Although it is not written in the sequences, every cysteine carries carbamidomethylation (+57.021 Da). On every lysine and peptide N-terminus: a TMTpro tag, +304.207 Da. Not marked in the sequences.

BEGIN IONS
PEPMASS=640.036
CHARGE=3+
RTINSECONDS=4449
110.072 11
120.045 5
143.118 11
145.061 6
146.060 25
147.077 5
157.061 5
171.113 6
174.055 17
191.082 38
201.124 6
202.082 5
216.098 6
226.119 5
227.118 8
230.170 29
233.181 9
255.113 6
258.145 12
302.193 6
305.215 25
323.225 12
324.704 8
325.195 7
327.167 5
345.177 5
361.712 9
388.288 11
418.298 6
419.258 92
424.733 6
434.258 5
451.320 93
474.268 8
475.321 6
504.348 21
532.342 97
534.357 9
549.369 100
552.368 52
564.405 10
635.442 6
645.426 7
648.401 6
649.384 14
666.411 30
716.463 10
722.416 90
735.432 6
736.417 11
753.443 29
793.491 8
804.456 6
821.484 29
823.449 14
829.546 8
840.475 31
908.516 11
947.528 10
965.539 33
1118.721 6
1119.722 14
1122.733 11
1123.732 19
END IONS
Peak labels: y1+ +K at 451.320, y2+ +T at 552.368, y3+ +N at 666.411, y4+ +S at 753.443, y5+ +S at 840.475, b1+ +N at 419.258, b2+ +I at 532.342, b3+ +W[Trp->Kynurenin] at 722.416, b4+ +V at 821.484, b5+ +S at 908.516, b6+ +G at 965.539, y2-H2O+ at 534.357, y3-H2O+ at 648.401, y3-NH3+ at 649.384, y3-H2O++ at 324.704, y3-NH3++ at 325.195, y4-H2O+ at 735.432, y4-NH3+ at 736.417, y5-NH3+ at 823.449, b4-NH3+ at 804.456, b6-H2O+ at 947.528, a2+ at 504.348, a4+ at 793.491, int(GL-CO) at 143.118, int(SG) at 145.061, int(GL) at 171.113, int(LS) at 201.124, int(SN) at 202.082, int(NT) at 216.098, int(SGL) at 258.145, int(SGLS) at 345.177, tag ion at 305.215
Leading candidate: NIW[Trp->Kynurenin]VSGLSSNTK
Conf.: 0.90
Other possibilities: -
Intensity explained: 65%; Cleavages seen: 11 of 11; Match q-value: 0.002; From protein: SAFB-like transcription modulator (SLTM, Q9NWH9); Taxon: Homo sapiens

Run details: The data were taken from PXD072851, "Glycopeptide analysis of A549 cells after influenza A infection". Sample conditions: organism: Homo sapiens; influenza A virus; strain: A549; material: cells; fraction: F14. Proteolysis was carried out with trypsin. MS/MS fragmentation: HCD.